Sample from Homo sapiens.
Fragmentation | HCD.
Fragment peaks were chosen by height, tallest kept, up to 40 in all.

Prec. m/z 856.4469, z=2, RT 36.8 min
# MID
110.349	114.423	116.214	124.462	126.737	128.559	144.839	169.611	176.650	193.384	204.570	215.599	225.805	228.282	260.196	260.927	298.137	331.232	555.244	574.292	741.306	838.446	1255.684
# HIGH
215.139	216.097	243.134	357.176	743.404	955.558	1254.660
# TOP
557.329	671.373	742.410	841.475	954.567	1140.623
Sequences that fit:
  IENTNGELVANPEALK - 99%
PTMs: none | Molecular formula: C73H122N20O27 | Calculated monoisotopic mass: 1710.8788 Da | Error: +0.2 ppm | Matched intensity: 78% | Taxon: Homo sapiens
Fragment assignments: 215.139 = a2; 216.097 = NT internal; 243.134 = b2; 260.196 = y2; 298.137 = PEA internal; 331.232 = y3; 357.176 = b3; 555.244 = b5-NH3; 557.329 = y5; 671.373 = y6; 741.306 = b7-NH3; 742.410 = y7; 841.475 = y8; 954.567 = y9; 1140.623 = y11; 1254.660 = y12